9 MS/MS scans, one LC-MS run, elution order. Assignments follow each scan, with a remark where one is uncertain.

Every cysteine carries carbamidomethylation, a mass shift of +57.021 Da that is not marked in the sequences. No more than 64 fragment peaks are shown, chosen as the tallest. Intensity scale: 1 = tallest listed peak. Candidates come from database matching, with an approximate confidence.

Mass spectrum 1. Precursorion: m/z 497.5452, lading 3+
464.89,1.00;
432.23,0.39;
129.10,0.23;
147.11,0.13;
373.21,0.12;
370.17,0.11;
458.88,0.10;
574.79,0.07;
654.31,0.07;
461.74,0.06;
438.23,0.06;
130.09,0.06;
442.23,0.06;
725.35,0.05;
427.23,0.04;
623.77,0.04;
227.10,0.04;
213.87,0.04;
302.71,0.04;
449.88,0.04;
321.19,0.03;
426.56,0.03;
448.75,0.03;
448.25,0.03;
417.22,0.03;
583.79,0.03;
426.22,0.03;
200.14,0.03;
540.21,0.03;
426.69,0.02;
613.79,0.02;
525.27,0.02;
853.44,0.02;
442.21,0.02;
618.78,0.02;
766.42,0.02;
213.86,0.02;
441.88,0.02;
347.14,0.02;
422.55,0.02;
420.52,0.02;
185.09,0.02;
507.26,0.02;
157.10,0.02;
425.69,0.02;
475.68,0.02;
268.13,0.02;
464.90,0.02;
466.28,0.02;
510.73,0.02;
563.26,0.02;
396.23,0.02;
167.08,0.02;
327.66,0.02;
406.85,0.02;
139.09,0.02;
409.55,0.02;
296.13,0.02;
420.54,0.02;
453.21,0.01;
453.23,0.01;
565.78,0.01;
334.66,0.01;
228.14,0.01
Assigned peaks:
147.11	y1
373.21	y3
540.21	y4
334.66	y5++
370.17	y6++
563.26	y9++
613.79	y10++
441.88	y11+++
129.10	y1-H2O
130.09	y1-NH3
442.23	y4-H3PO4
321.19	y6-H3PO4++
425.69	y7-H2O++
167.08	b2-H3PO4
268.13	b3-H3PO4
396.23	b4-H3PO4
525.27	b5-H3PO4
654.31	b6-H3PO4
327.66	b6-H3PO4++
725.35	b7-H3PO4
853.44	b8-H3PO4
427.23	b8-H3PO4++
510.73	b9-H3PO4++
623.77	b11-H3PO4++
464.89	p-H3PO4+++
200.14	internal AK
227.10	internal PE
442.21	y11+++ M+1
Possible identities:
1. S(ph)PTKEEAKS(ph)PEK	98%
Matched intensity: 62%
Cleavages seen: 8 of 11
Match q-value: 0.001
Observed mass: 1489.614 Da

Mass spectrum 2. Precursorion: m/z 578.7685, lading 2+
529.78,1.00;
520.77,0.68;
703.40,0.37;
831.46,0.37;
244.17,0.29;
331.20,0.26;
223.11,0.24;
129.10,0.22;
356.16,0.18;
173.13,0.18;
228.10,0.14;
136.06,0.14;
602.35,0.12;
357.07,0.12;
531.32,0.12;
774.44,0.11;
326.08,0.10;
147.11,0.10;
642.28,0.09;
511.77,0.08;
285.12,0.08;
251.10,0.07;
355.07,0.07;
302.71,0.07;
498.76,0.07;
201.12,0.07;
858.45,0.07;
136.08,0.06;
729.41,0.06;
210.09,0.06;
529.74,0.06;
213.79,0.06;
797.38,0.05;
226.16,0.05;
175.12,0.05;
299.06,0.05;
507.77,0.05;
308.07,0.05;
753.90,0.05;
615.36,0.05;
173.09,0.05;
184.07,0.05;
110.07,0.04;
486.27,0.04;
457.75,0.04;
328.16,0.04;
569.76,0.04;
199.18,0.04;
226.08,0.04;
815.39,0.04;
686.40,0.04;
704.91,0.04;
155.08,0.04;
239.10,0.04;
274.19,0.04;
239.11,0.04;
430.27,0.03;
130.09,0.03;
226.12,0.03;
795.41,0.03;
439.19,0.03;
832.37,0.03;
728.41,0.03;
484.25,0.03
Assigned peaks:
147.11	y1
244.17	y2
331.20	y3
430.27	y4
531.32	y5
602.35	y6
703.40	y7
774.44	y8
831.46	y9
326.08	b3
129.10	y1-H2O
130.09	y1-NH3
226.16	y2-H2O
457.75	y10-H2O++
228.10	b3-H3PO4
308.07	b3-H2O
285.12	b4-H3PO4
356.16	b5-H3PO4
815.39	b10-H3PO4
529.78	p-H3PO4++
569.76	p-H2O++
155.08	internal AT-H2O
173.09	internal AT
173.13	internal TV-CO
201.12	internal TV
Possible identities:
1. S(ph)GTGATATVSPK	65%
2. SGT(ph)GATATVSPK	35%
Same sequence; the site is what is uncertain.
Observed mass: 1155.522 Da

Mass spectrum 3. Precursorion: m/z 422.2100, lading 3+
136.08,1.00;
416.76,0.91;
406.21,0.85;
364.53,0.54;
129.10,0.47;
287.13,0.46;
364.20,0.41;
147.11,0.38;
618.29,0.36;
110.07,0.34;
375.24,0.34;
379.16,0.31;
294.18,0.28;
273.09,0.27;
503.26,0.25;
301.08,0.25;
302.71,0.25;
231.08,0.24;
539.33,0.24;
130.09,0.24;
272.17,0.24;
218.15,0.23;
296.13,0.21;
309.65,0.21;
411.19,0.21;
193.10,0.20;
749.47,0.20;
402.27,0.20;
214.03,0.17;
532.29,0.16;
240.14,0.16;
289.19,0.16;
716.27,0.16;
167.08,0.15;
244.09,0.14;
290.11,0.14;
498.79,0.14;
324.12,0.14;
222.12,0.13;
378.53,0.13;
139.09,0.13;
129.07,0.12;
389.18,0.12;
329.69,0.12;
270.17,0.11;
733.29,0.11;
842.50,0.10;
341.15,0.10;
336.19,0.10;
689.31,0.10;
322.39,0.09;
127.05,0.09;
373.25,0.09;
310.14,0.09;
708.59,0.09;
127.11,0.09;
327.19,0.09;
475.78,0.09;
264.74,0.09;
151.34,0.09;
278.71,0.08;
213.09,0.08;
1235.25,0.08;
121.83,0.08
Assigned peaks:
147.11	y1
218.15	y2
289.19	y3
402.27	y4
539.33	y5
270.17	y5++
749.47	y7
375.24	y7++
129.10	y1-H2O
130.09	y1-NH3
416.76	y8-H3PO4++
110.07	immonium H
136.08	immonium Y
Possible identities:
1. NGYT(ph)PLHIAAK	99%
Matched intensity: 34%
Cleavages seen: 6 of 10
Observed mass: 1263.608 Da

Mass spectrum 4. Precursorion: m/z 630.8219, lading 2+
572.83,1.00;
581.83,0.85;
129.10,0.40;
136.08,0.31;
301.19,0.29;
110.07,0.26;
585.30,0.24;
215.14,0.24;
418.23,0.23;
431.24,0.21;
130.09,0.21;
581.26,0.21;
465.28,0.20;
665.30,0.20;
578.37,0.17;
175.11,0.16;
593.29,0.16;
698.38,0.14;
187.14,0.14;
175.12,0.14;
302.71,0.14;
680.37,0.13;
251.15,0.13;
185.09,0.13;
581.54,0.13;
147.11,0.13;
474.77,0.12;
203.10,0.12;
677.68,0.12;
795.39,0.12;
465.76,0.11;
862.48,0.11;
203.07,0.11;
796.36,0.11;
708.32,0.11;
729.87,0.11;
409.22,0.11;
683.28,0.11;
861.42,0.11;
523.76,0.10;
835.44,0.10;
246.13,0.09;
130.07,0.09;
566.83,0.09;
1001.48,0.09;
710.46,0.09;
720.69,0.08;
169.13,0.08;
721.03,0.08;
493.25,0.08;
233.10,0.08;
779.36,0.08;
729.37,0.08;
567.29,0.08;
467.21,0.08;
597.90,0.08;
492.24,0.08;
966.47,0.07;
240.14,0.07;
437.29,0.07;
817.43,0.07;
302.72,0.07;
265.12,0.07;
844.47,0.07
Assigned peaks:
147.11	y1
301.19	y3
683.28	y7
796.36	y8
467.21	y9++
523.76	y10++
215.14	b2
465.28	b4
578.37	b5
129.10	y1-H2O
130.09	y1-NH3
585.30	y7-H3PO4
698.38	y8-H3PO4
835.44	y9-H3PO4
418.23	y9-H3PO4++
474.77	y10-H3PO4++
862.48	b9-H3PO4
187.14	a2
437.29	a4
581.83	p-H3PO4++
110.07	immonium H
Possible identities:
1. TLLHLGSS(ph)APGK	60%
2. TLLHLGS(ph)SAPGK	40%
Same sequence; the site is what is uncertain.
Observed mass: 1259.629 Da

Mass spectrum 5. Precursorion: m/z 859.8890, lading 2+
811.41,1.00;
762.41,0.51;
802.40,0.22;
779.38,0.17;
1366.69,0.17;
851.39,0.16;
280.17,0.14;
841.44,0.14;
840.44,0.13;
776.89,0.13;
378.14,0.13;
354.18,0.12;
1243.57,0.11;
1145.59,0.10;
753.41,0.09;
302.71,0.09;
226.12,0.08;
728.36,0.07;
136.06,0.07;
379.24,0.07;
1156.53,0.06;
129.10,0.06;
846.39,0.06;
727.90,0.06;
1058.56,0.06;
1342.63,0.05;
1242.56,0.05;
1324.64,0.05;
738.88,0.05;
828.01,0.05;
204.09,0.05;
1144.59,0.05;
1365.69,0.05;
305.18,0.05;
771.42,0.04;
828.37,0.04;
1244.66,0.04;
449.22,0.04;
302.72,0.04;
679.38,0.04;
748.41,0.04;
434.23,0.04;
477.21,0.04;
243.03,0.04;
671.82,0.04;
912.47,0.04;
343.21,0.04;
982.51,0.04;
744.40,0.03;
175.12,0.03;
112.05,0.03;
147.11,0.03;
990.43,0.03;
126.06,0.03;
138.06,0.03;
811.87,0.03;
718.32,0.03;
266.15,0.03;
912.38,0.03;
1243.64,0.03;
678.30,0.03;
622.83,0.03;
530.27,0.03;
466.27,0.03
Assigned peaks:
147.11	y1
305.18	y3
434.23	y4
1242.56	y11
378.14	b3
477.21	b4
129.10	y1-H2O
1144.59	y11-H3PO4
280.17	b3-H3PO4
379.24	b4-H3PO4
466.27	b5-H3PO4
449.22	a4
Possible identities:
1. S(ph)PLVSPSKS(ph)LEEGTK	55%
2. S(ph)PLVSPS(ph)KSLEEGTK	30%
3. S(ph)PLVS(ph)PSKSLEEGTK	5%
Same sequence; the site is what is uncertain.
Observed mass: 1717.763 Da

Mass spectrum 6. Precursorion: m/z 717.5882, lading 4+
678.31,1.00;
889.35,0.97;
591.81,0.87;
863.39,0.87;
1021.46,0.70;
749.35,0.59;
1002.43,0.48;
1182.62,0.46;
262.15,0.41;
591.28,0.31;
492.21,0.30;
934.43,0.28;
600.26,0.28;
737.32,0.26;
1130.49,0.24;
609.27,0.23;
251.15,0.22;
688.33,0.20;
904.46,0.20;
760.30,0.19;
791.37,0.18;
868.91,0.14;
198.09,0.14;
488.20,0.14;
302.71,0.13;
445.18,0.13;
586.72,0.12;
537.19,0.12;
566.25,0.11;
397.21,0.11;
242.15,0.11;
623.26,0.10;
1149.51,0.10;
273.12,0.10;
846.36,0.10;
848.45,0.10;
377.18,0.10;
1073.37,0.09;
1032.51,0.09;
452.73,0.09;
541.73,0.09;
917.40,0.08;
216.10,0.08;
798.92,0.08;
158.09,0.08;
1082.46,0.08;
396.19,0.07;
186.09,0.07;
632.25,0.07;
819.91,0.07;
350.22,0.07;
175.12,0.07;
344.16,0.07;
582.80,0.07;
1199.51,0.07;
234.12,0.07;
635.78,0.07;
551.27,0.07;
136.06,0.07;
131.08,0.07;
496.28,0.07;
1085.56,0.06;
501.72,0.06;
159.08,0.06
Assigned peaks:
131.08	y2++
1085.56	y10
1182.62	y11
591.81	y11++
798.92	y15++
848.45	y16++
198.09	b4++
1073.37	b10
537.19	b10++
586.72	b11++
582.80	y11-H2O++
488.20	b10-H3PO4++
397.21	internal PPTT
600.26	internal PTTDGQ
Possible identities:
1. AAHDES(ph)PGNNVVDISVPPTTDGQKPNK	90%
Matched intensity: 21%
Cleavages seen: 7 of 26
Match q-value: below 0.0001
Observed mass: 2866.324 Da

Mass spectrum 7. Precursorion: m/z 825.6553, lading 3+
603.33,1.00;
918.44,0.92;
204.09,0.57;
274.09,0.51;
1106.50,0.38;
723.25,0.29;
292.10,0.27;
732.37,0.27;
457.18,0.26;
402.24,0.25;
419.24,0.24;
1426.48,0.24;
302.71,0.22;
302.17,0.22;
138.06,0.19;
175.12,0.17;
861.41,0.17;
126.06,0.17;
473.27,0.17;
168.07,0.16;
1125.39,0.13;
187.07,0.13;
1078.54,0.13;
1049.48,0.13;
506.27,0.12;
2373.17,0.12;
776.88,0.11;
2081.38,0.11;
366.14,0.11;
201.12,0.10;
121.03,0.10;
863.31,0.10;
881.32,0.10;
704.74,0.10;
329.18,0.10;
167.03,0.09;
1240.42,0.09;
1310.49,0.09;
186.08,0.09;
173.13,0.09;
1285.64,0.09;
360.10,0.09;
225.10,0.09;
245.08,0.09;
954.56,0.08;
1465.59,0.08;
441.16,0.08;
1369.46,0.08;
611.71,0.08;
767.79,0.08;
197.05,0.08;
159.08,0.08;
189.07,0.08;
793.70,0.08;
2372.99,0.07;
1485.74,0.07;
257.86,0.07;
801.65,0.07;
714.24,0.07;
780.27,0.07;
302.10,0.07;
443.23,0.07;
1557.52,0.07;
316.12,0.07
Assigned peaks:
175.12	y1
419.24	y3
506.27	y4
603.33	y5
302.17	y5++
732.37	y6
861.41	y7
918.44	y8
1049.48	y9
1106.50	y10
1465.59	y13
225.10	b2
723.25	b6
780.27	b7
881.32	b8
441.16	b8++
1125.39	b10
1240.42	b11
1369.46	b12
1426.48	b13
1557.52	b14
863.31	b8-H2O
611.71	b11-H2O++
704.74	b13-H2O++
159.08	internal GT
187.07	internal EG
189.07	internal GM
245.08	internal ED
302.10	internal DEG
316.12	internal GEE
360.10	internal EDD
Possible identities:
1. HSSY(ph)PAGTEDDEGMGEEPSPFR	65%
2. HSS(ph)YPAGTEDDEGMGEEPSPFR	30%
Same sequence; the site is what is uncertain.
Observed mass: 2473.944 Da

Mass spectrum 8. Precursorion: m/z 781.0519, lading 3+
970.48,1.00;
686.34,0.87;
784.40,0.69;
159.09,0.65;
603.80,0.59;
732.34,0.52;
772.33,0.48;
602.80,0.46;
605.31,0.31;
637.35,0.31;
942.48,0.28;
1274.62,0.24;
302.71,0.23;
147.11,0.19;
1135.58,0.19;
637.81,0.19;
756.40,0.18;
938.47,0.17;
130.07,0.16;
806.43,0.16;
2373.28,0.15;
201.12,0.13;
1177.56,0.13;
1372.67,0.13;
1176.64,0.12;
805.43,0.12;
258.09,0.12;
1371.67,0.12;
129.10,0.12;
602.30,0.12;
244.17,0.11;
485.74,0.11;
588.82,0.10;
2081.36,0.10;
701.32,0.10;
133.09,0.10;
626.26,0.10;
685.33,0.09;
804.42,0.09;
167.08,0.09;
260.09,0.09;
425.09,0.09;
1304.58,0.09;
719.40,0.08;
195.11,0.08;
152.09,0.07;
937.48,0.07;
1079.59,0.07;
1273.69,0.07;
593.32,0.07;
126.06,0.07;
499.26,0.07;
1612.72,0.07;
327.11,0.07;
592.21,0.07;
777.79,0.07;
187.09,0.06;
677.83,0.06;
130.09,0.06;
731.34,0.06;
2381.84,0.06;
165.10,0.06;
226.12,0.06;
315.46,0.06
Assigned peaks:
147.11	y1
244.17	y2
626.26	y5
1177.56	y10
1274.62	y11
637.81	y11++
1371.67	y12
686.34	y12++
499.26	b4
685.33	b6
784.40	b7
970.48	b8
485.74	b8++
129.10	y1-H2O
130.09	y1-NH3
1079.59	y10-H3PO4
1176.64	y11-H3PO4
588.82	y11-H3PO4++
1273.69	y12-H3PO4
637.35	y12-H3PO4++
677.83	y12-NH3++
756.40	a7
942.48	a8
195.11	internal PP
159.09	immonium W
1372.67	y12 M+1
Possible identities:
1. RQVDEGVWPPPNNLLS(ph)QSPK	50%
2. RQVDEGVWPPPNNLLSQS(ph)PK	40%
Same sequence; the site is what is uncertain.
Observed mass: 2340.134 Da

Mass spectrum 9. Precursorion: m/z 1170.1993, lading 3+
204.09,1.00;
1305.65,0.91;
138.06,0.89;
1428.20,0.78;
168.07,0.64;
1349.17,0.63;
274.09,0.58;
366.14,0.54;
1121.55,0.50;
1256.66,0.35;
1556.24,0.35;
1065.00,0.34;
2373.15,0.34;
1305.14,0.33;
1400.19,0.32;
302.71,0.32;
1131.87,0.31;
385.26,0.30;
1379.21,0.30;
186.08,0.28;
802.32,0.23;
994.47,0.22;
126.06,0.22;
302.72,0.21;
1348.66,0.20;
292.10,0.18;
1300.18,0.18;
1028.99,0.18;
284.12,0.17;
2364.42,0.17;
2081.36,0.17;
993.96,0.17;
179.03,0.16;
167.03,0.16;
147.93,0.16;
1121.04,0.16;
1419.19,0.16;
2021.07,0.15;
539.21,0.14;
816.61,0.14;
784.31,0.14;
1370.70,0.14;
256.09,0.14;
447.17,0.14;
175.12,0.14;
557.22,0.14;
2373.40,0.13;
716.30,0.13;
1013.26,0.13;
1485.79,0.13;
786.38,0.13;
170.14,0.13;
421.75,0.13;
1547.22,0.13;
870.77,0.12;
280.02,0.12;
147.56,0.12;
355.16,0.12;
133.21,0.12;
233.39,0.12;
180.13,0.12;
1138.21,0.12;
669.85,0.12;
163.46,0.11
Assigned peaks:
175.12	y1
385.26	y3
786.38	y18++
1028.99	y23++
1121.04	y25++
1305.14	y29++
1348.66	y30++
1419.19	y32-NH3++
284.12	b3-H3PO4
557.22	b6-H3PO4
802.32	b9-H3PO4
1305.65	y29++ M+1
Possible identities:
1. DS(ph)VDSAGTSPTAVLAAGEEVGAGGGPGGGRPGAGT(ph)PLR	25%
2. DSVDS(ph)AGTSPTAVLAAGEEVGAGGGPGGGRPGAGT(ph)PLR	25%
3. other	50%
Same sequence; the site is what is uncertain.
Observed mass: 3507.576 Da

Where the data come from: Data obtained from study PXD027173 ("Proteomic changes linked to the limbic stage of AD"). The sample was prepared from Homo sapiens. Experimental condition: material: brain tissue, perirhinal cortex; clinical group: Alzheimer's disease (Braak stage III-IV); extract: Fe(III)-IMAC phosphopeptide enrichment. Proteolysis was carried out with trypsin. MS2 spectra: HCD, acquired on Q Exactive HF.